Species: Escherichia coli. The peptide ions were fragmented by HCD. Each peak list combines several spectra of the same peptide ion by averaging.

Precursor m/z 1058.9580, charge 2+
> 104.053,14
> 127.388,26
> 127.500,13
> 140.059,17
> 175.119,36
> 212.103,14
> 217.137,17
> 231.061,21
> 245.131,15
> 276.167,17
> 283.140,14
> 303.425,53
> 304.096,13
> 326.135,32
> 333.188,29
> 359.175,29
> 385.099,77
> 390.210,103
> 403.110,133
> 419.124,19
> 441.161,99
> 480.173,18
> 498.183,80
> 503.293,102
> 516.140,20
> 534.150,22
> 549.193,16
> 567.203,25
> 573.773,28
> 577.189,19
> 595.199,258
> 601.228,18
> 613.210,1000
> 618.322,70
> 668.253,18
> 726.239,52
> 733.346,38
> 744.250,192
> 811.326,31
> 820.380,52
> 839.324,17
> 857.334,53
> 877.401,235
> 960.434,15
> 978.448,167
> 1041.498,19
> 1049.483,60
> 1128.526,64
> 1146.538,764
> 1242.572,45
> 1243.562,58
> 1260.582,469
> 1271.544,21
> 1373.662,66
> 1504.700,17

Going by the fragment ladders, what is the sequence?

Taking the precursor at m/z 1058.9580 with its charge of 2+, we get a neutral mass of 2115.901 Da.

y fragments, read from the C-terminus, starting with one water and one proton (19.018):
y1 175.119: +156.101 = R
y2 276.167: +101.048 = T
y3 333.188: +57.021 = G
y4 390.210: +57.022 = G
y5 503.293: +113.083 = L/I
y6 618.322: +115.029 = D
y7 733.346: +115.024 = D
y8 820.380: +87.034 = S
y9 877.401: +57.021 = G
y10 978.448: +101.047 = T
y11 1049.483: +71.035 = A
y12 1146.538: +97.055 = P
y13 1260.582: +114.044 = N
y14 1373.662: +113.080 = L/I
y15 1504.700: +131.038 = M
Delta (MH+ - last y): 612.21 = a gap that this step does not resolve

Beginning at a proton (1.007), read the b ions from the N-terminus:
b(n) 326.135: +325.128 = a gap that this step does not resolve
b(n) 441.161: +115.026 = D
b(n) 498.183: +57.022 = G
b(n) 613.210: +115.027 = D
b(n) 744.250: +131.040 = M
b(n) 857.334: +113.084 = L/I

The steps fix <gap 325.128>DGDMLNPATGSDDLGGTR, where a mass stands for residues that they leave open. Leu and Ile weigh the same, so both are written L.

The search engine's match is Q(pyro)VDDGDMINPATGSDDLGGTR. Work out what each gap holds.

325.128: Q(pyro)VD, 325.127 by calculation
The peptide's calculated mass is 2115.901 Da.

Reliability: 0.99
Marked peaks: 613.21 -> b6, 1146.54 -> y12, 1260.58 -> y13, 595.20 -> b6-H2O, 877.40 -> y9, 744.25 -> b7, 978.45 -> y10, 403.11 -> internal-DDGD, 390.21 -> y4, 503.29 -> y5, 441.16 -> b4, 498.18 -> b5, 618.32 -> y6, 1373.66 -> y14, 1128.53 -> y12-H2O, 1049.48 -> y11, 1243.56 -> y13-NH3, 857.33 -> b8, 820.38 -> y8, 726.24 -> b7-H2O, 1242.57 -> y13-H2O, 733.35 -> y7, 175.12 -> y1, 326.14 -> b3, 359.18 -> internal-MIN, 333.19 -> y3, 573.77 -> y12++, 231.06 -> internal-DD, 419.12 -> internal-DGDM, 480.17 -> b5-H2O, 839.32 -> b8-H2O, 276.17 -> y2, 1504.70 -> y15, 217.14 -> internal-MI-CO, 960.43 -> y10-H2O, 245.13 -> internal-MI, 283.14 -> internal-NPA, 212.10 -> internal-NP, 104.05 -> imm(M), 304.10 -> internal-GDM